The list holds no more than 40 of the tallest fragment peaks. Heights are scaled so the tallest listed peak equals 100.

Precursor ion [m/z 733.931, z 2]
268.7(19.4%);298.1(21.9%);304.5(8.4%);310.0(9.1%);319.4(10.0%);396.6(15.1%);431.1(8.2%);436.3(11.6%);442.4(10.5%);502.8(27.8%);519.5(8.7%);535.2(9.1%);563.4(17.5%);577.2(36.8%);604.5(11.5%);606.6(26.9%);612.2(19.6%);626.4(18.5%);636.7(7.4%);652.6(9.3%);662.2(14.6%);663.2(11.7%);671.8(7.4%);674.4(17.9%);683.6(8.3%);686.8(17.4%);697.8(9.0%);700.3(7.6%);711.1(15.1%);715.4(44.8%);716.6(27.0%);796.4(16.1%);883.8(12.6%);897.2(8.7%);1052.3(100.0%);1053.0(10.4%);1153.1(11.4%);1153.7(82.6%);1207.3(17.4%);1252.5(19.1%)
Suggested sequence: TLVTPEEIPQVLK
Estimated confidence: 0.99
Modified residues: none
Explained intensity: 36%
Backbone bonds with an ion: 4 of 12
Organism: Trichococcus patagoniensis
Precursor neutral mass: 1465.847 Da
Order taken from the database: T1-L2, P5-V11, L12-K13
Peak annotations:
268.7(19.4%) none;298.1(21.9%) none;304.5(8.4%) none;310.0(9.1%) none;319.4(10.0%) none;396.6(15.1%) none;431.1(8.2%) none;436.3(11.6%) none;442.4(10.5%) none;502.8(27.8%) none;519.5(8.7%) none;535.2(9.1%) none;563.4(17.5%) none;577.2(36.8%) y10^2;604.5(11.5%) none;606.6(26.9%) none;612.2(19.6%) none;626.4(18.5%) none;636.7(7.4%) none;652.6(9.3%) none;662.2(14.6%) none;663.2(11.7%) none;671.8(7.4%) none;674.4(17.9%) y12-18^2;683.6(8.3%) none;686.8(17.4%) none;697.8(9.0%) none;700.3(7.6%) none;711.1(15.1%) none;715.4(44.8%) none;716.6(27.0%) none;796.4(16.1%) none;883.8(12.6%) none;897.2(8.7%) none;1052.3(100.0%) y9;1053.0(10.4%) none;1153.1(11.4%) none;1153.7(82.6%) y10;1207.3(17.4%) b11;1252.5(19.1%) y11

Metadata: The sample analysed here came from Trichococcus patagoniensis. Sample conditions: strain: DSM 18806T; material: cells; treatment: growth at 0 °C; extract: French press lysate, in-gel tryptic digest; fraction: gel slice a. Digestion: trypsin. The spectra come from LTQ Orbitrap, and fragmentation was by CID. MS2 resolution: low (0.5 m/z tolerance).